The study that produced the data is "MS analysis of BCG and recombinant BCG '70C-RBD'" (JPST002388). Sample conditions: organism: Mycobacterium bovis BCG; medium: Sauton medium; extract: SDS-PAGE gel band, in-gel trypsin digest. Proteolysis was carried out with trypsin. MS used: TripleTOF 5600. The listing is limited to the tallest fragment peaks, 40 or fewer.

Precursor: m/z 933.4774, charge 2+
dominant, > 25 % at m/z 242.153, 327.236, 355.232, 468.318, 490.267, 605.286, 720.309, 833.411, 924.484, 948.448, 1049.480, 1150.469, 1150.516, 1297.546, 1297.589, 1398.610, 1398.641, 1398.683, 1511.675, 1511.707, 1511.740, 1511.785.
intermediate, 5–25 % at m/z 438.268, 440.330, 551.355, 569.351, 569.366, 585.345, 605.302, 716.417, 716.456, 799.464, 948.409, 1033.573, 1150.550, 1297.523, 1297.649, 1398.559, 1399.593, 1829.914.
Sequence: ALGLLTFTTDLN(+0.98)DLSDR [0.99]
Elemental formula: C81H132N20O30 | Monoisotopic mass: 1864.9418 Da | Mass error: -0.8 ppm | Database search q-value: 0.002 | Measured neutral mass: 1864.940 Da | Order taken from the database: A1-G3, L14-R17
Identified fragments: y4 (490.267) | y5 +D (605.286) | y6 +N(+0.98) (720.309) | y7 +L (833.411) | y8 +D (948.409) | y9 +T (1049.480) | y10 +T (1150.516) | y11 +F (1297.589) | y12 +T (1398.641) | y13 +L (1511.707) | b3 +ALG (242.153) | b4 +L (355.232) | b5 +L (468.318) | b6 +T (569.366) | b7 +F (716.417) | b10 +TTD (1033.573) | b6-H2O (551.355) | b8-H2O (799.464) | a4 (327.236) | a5 (440.330) | precursor-H2O++ (924.484)